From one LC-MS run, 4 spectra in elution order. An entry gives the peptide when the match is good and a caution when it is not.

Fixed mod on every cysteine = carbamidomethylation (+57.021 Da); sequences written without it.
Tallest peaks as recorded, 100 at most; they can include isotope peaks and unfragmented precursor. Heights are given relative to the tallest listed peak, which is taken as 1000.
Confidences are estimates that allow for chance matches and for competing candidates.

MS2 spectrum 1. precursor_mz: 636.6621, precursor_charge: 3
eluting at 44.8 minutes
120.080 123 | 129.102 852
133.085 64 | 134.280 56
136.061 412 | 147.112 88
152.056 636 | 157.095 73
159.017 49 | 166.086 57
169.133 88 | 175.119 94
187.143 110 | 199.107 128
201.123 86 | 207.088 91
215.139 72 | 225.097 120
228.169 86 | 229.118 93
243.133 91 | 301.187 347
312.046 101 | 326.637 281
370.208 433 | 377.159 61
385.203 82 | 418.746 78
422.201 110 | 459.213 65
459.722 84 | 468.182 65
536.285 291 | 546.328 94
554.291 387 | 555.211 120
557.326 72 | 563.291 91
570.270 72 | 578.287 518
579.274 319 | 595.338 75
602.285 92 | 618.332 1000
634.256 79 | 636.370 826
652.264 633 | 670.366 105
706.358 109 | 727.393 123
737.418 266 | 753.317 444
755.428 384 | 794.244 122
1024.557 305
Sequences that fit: {"VKLESPTVSTLTPSS(ph)PGK": "98%"}
Chemical formula: C80H139N20O31P | Theoretical neutral mass: 1906.9653 Da | Precursor mass error: -0.4 ppm | Backbone bonds with an ion: 9 of 17 | From protein: Pyrroline-5-carboxylate reductase 2 (PYCR2, Q96C36) | Observed mass: 1906.964 Da
Identified fragments:
mz,ion
129.102,y1-H2O
147.112,y1
228.169,b2
301.187,y3
326.637,y6++
370.208,y4-H3PO4
377.159,y7++
385.203,int(SPTV)
418.746,b8-H2O++
468.182,y4
554.291,y6-H3PO4
555.211,y5
557.326,b5
634.256,y6-H2O
652.264,y6
737.418,b7-H2O
753.317,y7
755.428,b7
1024.557,b10-H2O

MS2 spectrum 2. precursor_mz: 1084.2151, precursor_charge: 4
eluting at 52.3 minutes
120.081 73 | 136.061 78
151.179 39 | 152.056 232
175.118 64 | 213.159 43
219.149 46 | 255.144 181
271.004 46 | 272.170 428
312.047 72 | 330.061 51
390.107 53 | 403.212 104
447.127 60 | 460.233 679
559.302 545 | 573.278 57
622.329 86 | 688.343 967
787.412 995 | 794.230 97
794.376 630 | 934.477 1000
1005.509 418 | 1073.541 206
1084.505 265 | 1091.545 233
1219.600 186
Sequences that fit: {"VLSANHGDPSIQTSGSEQTS(ph)PKSS(ph)PTEGCNDAFVEVGMPR": "25%", "VLSANHGDPSIQTSGSEQTS(ph)PKS(ph)SPTEGCNDAFVEVGMPR": "5%", "VLSANHGDPSIQTS(ph)GSEQTSPKSS(ph)PTEGCNDAFVEVGMPR": "5%", "VLSANHGDPSIQTSGS(ph)EQTSPKSS(ph)PTEGCNDAFVEVGMPR": "5%"}
Localization is not certain.
Observed mass: 4332.831 Da
Identified fragments, taking the likeliest candidate:
mz,ion
120.081,imm. F
175.118,y1
213.159,b2
255.144,y2-NH3
272.170,y2
390.107,int(CND)
403.212,y3
447.127,int(GCND)
460.233,y4
559.302,y5
622.329,b6
688.343,y6
787.412,y7
794.376,b8
934.477,y8
1005.509,y9
1073.541,b11-H2O
1091.545,b11
1219.600,b12

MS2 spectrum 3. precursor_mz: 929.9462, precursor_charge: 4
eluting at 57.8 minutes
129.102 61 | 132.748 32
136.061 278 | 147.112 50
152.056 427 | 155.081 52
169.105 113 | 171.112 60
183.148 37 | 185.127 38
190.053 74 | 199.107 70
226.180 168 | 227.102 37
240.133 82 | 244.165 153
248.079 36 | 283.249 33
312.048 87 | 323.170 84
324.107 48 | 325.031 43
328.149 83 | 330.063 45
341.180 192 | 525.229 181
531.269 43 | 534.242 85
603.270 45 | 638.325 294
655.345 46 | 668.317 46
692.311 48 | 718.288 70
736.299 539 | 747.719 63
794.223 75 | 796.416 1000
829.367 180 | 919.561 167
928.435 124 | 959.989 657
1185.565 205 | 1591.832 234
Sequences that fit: {"RS(ph)PLSDPPSQDPTPAATPETPPVISAVVHATDEEK": "90%"}
Chemical formula: C157H251N42O60P | Theoretical neutral mass: 3715.7618 Da | Precursor mass error: -1.6 ppm | Backbone bonds with an ion: 9 of 34 | From protein: Transforming acidic coiled-coil-containing protein 2 (TACC2, O95359) | Observed mass: 3715.756 Da
Identified fragments:
mz,ion
129.102,y1-H2O
147.112,y1
171.112,int(AV)
199.107,int(PT)
227.102,int(PE)
240.133,int(PAA)
324.107,b2
328.149,int(TPE)
341.180,int(TPAA)
525.229,int(PPSQD)
534.242,b4
603.270,b5-H2O
638.325,b6-H3PO4
692.311,y6
718.288,b6-H2O
736.299,b6
796.416,y15++
829.367,y7
959.989,y18++
1185.565,y11
1591.832,y15

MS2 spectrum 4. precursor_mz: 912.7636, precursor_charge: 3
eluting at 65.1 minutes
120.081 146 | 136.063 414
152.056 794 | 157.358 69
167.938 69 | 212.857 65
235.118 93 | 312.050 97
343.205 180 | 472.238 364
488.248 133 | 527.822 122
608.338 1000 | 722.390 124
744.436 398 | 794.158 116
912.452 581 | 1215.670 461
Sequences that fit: {"EPHLNYS(ph)PTCLEPPVLSIHPGAID": "35%", "EPHLNY(ph)SPTCLEPPVLSIHPGAID": "20%"}
Localization is not certain.
Observed mass: 2735.269 Da
Identified fragments, taking the likeliest candidate:
mz,ion
235.118,int(PH)
472.238,y5
608.338,y12++
722.390,y7
1215.670,y12

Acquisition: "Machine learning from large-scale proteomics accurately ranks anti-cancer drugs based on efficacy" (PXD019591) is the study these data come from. Source organism: Homo sapiens. The sample: material: cancer cell line. Digestion: trypsin. The spectra were recorded on Q Exactive Plus.